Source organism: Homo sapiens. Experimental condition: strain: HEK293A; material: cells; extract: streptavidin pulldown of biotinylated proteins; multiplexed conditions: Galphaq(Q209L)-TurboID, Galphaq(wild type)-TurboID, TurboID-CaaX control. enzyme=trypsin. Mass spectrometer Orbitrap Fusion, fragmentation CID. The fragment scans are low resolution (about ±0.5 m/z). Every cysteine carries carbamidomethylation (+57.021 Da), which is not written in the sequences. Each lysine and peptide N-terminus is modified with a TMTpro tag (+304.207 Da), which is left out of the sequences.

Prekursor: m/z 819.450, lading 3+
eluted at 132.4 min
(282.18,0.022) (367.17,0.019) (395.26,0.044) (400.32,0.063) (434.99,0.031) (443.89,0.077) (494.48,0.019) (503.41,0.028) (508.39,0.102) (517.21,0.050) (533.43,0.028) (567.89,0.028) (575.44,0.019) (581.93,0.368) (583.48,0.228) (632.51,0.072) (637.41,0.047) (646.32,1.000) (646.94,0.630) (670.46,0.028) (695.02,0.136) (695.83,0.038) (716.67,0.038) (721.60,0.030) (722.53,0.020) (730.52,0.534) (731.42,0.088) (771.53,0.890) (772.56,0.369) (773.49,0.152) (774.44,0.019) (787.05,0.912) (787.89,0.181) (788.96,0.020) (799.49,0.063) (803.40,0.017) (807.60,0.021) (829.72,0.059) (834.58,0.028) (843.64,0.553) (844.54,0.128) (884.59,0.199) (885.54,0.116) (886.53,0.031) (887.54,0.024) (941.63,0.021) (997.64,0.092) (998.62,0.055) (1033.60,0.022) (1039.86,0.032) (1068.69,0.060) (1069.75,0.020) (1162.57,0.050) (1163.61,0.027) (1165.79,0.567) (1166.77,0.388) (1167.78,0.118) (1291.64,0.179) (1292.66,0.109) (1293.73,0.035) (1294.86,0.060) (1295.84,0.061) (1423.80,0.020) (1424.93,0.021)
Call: VEHESFEEPALIPVTLSVR
ID confidence: almost certain, 99%
Mods: only the fixed ones
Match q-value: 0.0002
From protein: Nectin-2 (NECTIN2, Q92692)
Order taken from the database: V1-E2, P13-V14, T15-R19
Assigned peaks:
b4^2	400.32
b5^2	443.89
b6-H2O^2	508.39
b6^2	517.21
b2	533.43
y5	575.44
b7^2	581.93
y11^2	583.48
b8^2	646.32
b3	670.46
b9^2	695.02
b10^2	730.52
y7	771.53
y7+i	772.56
b11^2	787.05
b4	799.49
y15^2	829.72
b12-H2O^2	834.58
b12^2	843.64
y8	884.59
y8+i	885.54
b5	886.53
b14^2	941.63
y9	997.64
y9+i	998.62
b6	1033.60
y10	1068.69
y10+i	1069.75
b7	1162.57
b7+i	1163.61
y11	1165.79
y11+i	1166.77
b8	1291.64
b8+i	1292.66
y12	1294.86
y12+i	1295.84
y13	1423.80
y13+i	1424.93